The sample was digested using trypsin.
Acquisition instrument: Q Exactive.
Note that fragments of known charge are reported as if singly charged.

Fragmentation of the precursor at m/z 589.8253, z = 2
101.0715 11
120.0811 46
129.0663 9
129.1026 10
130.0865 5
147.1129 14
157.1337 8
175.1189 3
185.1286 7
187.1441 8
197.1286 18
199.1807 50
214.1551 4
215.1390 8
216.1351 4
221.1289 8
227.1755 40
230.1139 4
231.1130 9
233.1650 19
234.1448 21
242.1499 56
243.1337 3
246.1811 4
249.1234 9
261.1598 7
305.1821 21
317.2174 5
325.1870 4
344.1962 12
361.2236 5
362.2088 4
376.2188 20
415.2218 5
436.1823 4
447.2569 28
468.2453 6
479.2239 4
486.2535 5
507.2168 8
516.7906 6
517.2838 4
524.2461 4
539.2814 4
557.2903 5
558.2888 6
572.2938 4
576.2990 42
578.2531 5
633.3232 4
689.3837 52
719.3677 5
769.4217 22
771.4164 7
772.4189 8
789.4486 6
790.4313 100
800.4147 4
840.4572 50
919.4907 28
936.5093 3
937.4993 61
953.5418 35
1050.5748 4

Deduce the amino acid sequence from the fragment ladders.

The precursor's neutral mass is 1177.636 Da, given m/z 589.8253 and charge 2+.

Beginning at water plus a proton (19.018), read the y ions from the C-terminus:
y1 147.1129: +128.0951 = K
y2 234.1448: +87.0319 = S
y3 305.1821: +71.0373 = A
y4 376.2188: +71.0367 = A
y5 447.2569: +71.0381 = A
y6 576.2990: +129.0421 = maybe E
y7 689.3837: +113.0847 = L/I
y8 790.4313: +101.0476 = T
y9 937.4993: +147.0680 = F
y10 1050.5748: +113.0755 = L/I
Delta (MH+ - last y): 128.07 = possibly Q, or A + G

Beginning at a proton (1.007), read the b ions from the N-terminus:
b? 129.0663: +128.0590 = possibly Q, or A + G
b? 242.1499: +113.0836 = L/I

These steps get as far as [gap 128.0590]LFTL[gap 129.0421]AAASK, leaving the gaps open. Read L as L or I.

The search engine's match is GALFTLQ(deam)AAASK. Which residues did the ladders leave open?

GA weighs 128.059, for the gap of 128.0590.
Q(deam) weighs 129.043, for the gap of 129.0421.
Peptide mass: 1177.634 Da (calculated).

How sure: 0.99
Interpreted peaks:
- y8, 790.43
- y9, 937.50
- b3, 242.15
- y7, 689.38
- imm. F, 120.08
- y6, 576.30
- y5, 447.26
- y9-H2O, 919.49
- y3, 305.18
- y2, 234.14
- y4, 376.22
- int. LF-CO, 233.17
- int. TL-H2O, 197.13
- y1, 147.11
- int. LFT-H2O, 344.20
- a2, 101.07
- y1-H2O, 129.10
- b2, 129.07
- int. FT-H2O, 231.11
- int. FT, 249.12
- int. TL, 215.14
- y8-H2O, 772.42
- int. TL-CO, 187.14
- int. FT-CO, 221.13
- int. AL-CO, 157.13
- int. AL, 185.13
- int. LF, 261.16
- y10-H2O++, 516.79
- y6-H2O, 558.29
- y1-NH3, 130.09
- int. TLQ(deam)A, 415.22
- y2-H2O, 216.14
- int. AAS, 230.11
- int. LFT, 362.21
- y10, 1050.57
- y10-NH3++, 517.28
- a3, 214.16
- int. LQ(deam), 243.13